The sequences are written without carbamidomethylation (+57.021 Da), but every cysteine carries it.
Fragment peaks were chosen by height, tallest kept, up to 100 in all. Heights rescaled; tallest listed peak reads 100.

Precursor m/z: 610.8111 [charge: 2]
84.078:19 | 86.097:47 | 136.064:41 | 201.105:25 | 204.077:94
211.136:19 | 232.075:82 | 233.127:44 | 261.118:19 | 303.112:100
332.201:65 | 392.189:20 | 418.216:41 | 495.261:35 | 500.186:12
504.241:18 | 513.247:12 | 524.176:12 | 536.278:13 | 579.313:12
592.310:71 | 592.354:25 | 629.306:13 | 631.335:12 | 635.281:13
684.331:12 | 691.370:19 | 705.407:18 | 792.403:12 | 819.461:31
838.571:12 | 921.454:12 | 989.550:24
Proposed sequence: CAAVNIPYGGAK 0.90
Modifications: only the fixed ones; Molecular formula: C53H85N15O16S; Intensity explained: 46%; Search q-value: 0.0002; Neutral mass: 1219.608 Da; Order not shown by the fragments: C1-A2, V4-I6, Y8-K12
Peak labels: 495.261 -> y5, 592.310 -> y6, 989.550 -> y10, 232.075 -> b2, 303.112 -> b3, 629.306 -> b6, 204.077 -> a2, 86.097 -> immonium L/I

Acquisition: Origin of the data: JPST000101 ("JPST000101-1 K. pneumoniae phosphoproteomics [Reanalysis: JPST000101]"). The biological source of the sample is Klebsiella pneumoniae. Phosphoproteomics of bacteria using a phosphopeptide enrichment protocol designed to identify over 1000 phosphopeptides from a single bacterial sample, used to define serine/threonine phosphorylation motifs. Recorded for this sample: extract: phosphopeptide enrichment. Enzymatic digestion was performed using trypsin. The instrument in this experiment was TripleTOF 5600.